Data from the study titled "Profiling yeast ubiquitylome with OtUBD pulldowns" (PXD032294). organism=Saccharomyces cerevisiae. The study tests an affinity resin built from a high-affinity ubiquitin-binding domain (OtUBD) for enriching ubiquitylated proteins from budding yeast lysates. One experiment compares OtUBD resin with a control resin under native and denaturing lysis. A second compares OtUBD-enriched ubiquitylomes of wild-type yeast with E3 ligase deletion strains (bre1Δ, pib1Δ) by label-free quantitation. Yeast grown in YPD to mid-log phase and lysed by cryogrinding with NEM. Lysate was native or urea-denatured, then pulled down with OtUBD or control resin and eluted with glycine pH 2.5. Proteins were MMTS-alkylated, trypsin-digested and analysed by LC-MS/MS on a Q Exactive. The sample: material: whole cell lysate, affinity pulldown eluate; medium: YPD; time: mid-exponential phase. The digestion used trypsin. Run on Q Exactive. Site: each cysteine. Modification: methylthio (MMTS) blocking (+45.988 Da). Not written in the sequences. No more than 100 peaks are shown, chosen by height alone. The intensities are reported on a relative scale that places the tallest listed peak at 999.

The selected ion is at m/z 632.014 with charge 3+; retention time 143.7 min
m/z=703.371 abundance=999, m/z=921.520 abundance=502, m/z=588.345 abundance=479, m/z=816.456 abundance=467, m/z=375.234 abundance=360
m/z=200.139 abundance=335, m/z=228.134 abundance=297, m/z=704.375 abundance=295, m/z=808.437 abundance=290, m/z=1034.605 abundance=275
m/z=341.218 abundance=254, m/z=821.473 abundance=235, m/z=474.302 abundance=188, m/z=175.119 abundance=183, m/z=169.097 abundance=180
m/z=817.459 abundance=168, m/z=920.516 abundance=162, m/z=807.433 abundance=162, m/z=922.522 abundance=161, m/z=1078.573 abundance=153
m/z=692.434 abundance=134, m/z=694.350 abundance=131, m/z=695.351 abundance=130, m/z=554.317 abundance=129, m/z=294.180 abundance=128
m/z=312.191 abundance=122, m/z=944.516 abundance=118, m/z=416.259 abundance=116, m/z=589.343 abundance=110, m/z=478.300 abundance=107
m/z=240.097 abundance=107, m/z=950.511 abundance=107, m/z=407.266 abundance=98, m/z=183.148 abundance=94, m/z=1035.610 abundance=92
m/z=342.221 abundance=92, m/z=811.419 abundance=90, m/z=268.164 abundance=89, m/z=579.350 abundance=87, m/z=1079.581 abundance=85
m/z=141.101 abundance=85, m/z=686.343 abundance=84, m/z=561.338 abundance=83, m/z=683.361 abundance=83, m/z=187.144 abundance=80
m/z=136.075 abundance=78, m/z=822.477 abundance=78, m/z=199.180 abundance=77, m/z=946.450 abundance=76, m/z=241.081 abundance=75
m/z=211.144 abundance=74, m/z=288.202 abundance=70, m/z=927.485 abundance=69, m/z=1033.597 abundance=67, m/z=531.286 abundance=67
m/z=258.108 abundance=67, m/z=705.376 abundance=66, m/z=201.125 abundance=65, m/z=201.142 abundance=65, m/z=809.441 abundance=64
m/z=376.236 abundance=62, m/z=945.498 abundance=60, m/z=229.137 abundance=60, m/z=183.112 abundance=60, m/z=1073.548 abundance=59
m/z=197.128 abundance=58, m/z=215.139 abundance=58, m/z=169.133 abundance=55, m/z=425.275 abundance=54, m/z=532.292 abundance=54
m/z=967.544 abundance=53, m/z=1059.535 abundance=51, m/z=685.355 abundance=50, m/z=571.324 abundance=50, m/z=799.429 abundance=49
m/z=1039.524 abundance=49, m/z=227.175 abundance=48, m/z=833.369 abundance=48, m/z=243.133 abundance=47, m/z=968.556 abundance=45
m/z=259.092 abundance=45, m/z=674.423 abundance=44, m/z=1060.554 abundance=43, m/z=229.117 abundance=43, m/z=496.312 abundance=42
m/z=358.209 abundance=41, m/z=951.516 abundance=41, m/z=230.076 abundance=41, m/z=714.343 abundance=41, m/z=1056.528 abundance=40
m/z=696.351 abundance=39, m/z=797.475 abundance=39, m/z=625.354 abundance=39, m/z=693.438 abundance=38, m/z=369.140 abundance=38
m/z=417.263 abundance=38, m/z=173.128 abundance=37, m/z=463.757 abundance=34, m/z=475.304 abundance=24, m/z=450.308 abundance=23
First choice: APVPLTLEEQIDNVSLR - high
Mods: none | Calculated monoisotopic mass: 1893.0207 Da | Share of listed intensity explained: 64% | Protein: HSP70 co-chaperone SNL1 (SNL1, P40548) | Species: Saccharomyces cerevisiae | Observed mass: 1893.020 Da | Order not fixed by the main ion series: A1-P2, P4-L5
Peak annotations: 141.101 a2, 169.097 b2, 169.133 internal-PV-CO, 173.128 internal-SL-CO, 175.119 y1, 183.112 internal-SL-H2O, 183.148 internal-PL-CO, 187.144 internal-LT-CO, 197.128 internal-PV, 201.125 internal-SL, 211.144 internal-PL, 215.139 internal-LT, 229.117 internal-ID, 230.076 internal-DN, 240.097 internal-EQ-H2O, 241.081 internal-EE-H2O, 243.133 internal-LE, 258.108 internal-EQ, 259.092 internal-EE, 268.164 b3, 288.202 y2, 294.180 internal-PVP, 312.191 internal-PLT, 358.209 y3-NH3, 375.234 y3, 376.236 y3 iso1, 407.266 internal-PVPL, 425.275 internal-PLTL, 450.308 a5, 463.757 y8-H2O^2+, 474.302 y4, 475.304 y4 iso1, 478.300 b5, 554.317 internal-PLTLE, 561.338 b6-H2O, 571.324 y5-NH3, 579.350 b6, 588.345 y5, 589.343 y5 iso1, 674.423 b7-H2O, 683.361 internal-PLTLEE, 685.355 y6-H2O, 686.343 y6-NH3, 692.434 b7, 693.438 b7 iso1, 703.371 y6, 704.375 y6 iso1, 705.376 y6 iso2, 799.429 y7-NH3, 816.456 y7, 817.459 y7 iso1, 821.473 b8, 822.477 b8 iso1, 922.522 a9, 927.485 y8-NH3, 944.516 y8, 950.511 b9, 951.516 b9 iso1, 1056.528 y9-NH3, 1060.554 b10-H2O, 1073.548 y9, 1078.573 b10, 1079.581 b10 iso1
Looks chimeric with: NLIILYDAIGR/2 at m/z 630.87, with 228.134 b2, 341.218 b3, 416.259 y4, 531.286 y5, 694.350 y6, 807.433 y7, 920.516 y8, 1033.597 y9